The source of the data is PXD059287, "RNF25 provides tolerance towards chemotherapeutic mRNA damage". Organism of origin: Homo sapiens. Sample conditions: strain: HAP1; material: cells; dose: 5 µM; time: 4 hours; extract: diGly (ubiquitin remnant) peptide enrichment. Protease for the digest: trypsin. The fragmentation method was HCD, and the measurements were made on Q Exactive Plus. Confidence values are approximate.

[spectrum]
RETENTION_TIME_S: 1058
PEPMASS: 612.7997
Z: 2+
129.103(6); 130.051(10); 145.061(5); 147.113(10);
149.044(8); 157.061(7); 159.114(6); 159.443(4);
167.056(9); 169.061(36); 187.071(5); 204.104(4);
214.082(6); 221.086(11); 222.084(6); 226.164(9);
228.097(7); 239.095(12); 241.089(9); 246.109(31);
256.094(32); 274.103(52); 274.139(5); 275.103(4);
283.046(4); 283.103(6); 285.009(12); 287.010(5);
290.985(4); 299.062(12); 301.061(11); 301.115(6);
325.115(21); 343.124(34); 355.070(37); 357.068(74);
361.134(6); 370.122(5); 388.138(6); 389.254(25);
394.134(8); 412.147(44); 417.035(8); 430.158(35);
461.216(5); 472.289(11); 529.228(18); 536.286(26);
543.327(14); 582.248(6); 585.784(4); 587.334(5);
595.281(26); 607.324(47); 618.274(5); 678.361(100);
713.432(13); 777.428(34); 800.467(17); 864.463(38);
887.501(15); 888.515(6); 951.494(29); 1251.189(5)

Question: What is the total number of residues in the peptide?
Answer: Peptide length = 11 residues.

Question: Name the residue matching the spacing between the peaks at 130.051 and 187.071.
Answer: Measured gap 57.020 versus residue mass 57.021: a match to glycine (G).

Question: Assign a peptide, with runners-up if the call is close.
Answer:
1) [+42.0106]-SGSSSVAAM[+15.9949]K[+114.0429]K (0.99)

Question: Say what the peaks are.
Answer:
- 678.36: y5
- 274.10: b3
- 607.32: y4
- 864.46: y7
- 169.06: b2-18
- 430.16: b5-18
- 343.12: b4-18
- 777.43: y6
- 256.09: b3-18
- 246.11: a3
- 951.49: y8
- 536.29: y3
- 389.25: y2
- 529.23: b6-18
- 800.47: y7-64
- 887.50: y8-64
- 543.33: y4-64
- 713.43: y6-64
- 472.29: y3-64
- 147.11: y1
- 130.05: b1
- 129.10: y1-18
- 361.13: b4
- 461.22: AM[+15.9949]K[+114.0429] internal
- 187.07: b2
- 145.06: GS internal
- 618.27: b7
- 274.14: SSV internal

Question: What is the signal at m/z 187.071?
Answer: The ion b2 accounts for m/z 187.071: the first 2 residues (SG), charge 1+.

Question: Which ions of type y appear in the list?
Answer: y1, y2, y3, y4, y5, y6, y7 and y8.

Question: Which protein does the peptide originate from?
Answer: Guanine nucleotide-binding protein G(I)/G(S)/G(O) subunit gamma-5 (GNG5, P63218), residues 2 to 12.